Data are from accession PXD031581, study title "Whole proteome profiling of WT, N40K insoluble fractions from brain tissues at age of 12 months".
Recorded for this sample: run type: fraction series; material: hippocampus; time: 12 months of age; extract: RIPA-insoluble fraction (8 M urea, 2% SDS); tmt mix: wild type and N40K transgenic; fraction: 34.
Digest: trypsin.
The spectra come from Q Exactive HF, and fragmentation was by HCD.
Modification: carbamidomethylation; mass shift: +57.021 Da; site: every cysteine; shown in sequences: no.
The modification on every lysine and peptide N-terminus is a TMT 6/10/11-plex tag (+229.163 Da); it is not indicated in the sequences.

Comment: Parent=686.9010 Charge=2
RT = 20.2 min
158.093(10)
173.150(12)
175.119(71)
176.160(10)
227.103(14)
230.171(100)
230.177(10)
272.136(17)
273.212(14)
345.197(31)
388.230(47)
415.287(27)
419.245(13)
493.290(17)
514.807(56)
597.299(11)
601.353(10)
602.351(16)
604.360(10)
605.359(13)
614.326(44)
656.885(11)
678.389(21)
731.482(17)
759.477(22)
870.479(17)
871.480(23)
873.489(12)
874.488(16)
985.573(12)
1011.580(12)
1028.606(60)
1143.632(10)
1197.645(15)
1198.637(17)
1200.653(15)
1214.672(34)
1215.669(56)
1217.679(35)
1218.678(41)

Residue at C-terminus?
Arginine [R].

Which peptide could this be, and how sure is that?
* DGKPEVNR: 95%

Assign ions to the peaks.
m/z 158.093: y1-NH3
m/z 175.119: y1
m/z 227.103: internal PE
m/z 230.171: cleaved tag
m/z 272.136: y2-NH3
m/z 345.197: b1
m/z 388.230: y3
m/z 415.287: internal GK
m/z 493.290: b5²⁺
m/z 514.807: y7²⁺
m/z 597.299: y5-NH3
m/z 614.326: y5
m/z 678.389: precursor-NH3²⁺
m/z 731.482: a3
m/z 759.477: b3
m/z 985.573: b5
m/z 1011.580: y7-NH3
m/z 1028.606: y7

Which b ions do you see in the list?
b1, b3 and b5.